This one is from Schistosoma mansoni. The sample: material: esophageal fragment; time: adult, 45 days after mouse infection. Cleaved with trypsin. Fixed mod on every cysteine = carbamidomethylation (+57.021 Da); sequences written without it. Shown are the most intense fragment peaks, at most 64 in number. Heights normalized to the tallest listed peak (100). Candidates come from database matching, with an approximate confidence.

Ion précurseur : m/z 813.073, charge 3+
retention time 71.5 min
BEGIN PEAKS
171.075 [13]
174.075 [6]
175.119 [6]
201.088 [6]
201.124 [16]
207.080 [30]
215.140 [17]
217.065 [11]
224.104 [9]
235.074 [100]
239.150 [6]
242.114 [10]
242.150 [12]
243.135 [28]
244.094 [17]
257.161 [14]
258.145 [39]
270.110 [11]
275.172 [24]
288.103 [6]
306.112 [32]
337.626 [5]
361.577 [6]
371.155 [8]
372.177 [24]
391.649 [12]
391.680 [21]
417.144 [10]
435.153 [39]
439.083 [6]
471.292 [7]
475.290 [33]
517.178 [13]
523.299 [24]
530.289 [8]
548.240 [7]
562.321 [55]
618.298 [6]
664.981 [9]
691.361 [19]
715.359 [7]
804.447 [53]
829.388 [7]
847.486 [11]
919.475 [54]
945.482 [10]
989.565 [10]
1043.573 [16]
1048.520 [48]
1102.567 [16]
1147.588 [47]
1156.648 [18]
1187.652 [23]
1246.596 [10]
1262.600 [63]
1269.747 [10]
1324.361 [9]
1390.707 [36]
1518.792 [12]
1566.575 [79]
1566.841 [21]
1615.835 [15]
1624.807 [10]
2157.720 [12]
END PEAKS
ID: M[Oxidation]SAEIEELKKDVEDLESSLQK
ID confidence: 99%
Modifications: oxidation on M1 | Elemental formula: C102H173N25O41S | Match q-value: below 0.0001 | Measured neutral mass: 2436.197 Da
Fragment matches: 171.075 -> b2-CH4SO; 201.088 -> AE internal; 201.124 -> SL internal; 207.080 -> a2; 215.140 -> EI-CO internal; 217.065 -> b2-H2O; 235.074 -> b2; 242.114 -> b3-CH4SO; 242.150 -> LQ internal; 243.135 -> EI internal; 257.161 -> y2-H2O; 258.145 -> y2-NH3; 275.172 -> y2; 288.103 -> b3-H2O; 306.112 -> b3; 371.155 -> b4-CH4SO; 372.177 -> EIE internal; 417.144 -> b4-H2O; 435.153 -> b4; 471.292 -> KKDV internal; 475.290 -> y4; 548.240 -> b5; 562.321 -> y5; 691.361 -> y6; 804.447 -> y7; 919.475 -> y8; 945.482 -> y16(2+); 1048.520 -> y9; 1147.588 -> y10; 1262.600 -> y11; 1390.707 -> y12; 1518.792 -> y13